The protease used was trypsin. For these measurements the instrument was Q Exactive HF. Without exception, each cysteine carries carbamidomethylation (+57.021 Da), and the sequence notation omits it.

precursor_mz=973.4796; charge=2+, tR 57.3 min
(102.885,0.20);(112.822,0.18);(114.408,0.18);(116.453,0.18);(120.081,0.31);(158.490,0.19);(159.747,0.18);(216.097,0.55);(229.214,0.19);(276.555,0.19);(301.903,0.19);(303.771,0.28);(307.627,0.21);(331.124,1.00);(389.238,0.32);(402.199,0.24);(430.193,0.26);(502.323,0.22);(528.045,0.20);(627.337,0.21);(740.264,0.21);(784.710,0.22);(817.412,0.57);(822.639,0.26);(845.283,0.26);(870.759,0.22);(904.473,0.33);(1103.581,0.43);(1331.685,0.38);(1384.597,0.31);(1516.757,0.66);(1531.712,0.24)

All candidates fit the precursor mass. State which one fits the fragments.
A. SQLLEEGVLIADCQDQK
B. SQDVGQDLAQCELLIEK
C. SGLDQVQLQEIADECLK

B.

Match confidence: 99%
Peak labels:
* 216.097 = b2
* 331.124 = b3
* 389.238 = y3
* 402.199 = a4
* 430.193 = b4
* 502.323 = y4
* 904.473 = y7
* 1103.581 = y9
* 1331.685 = y11
* 1516.757 = y13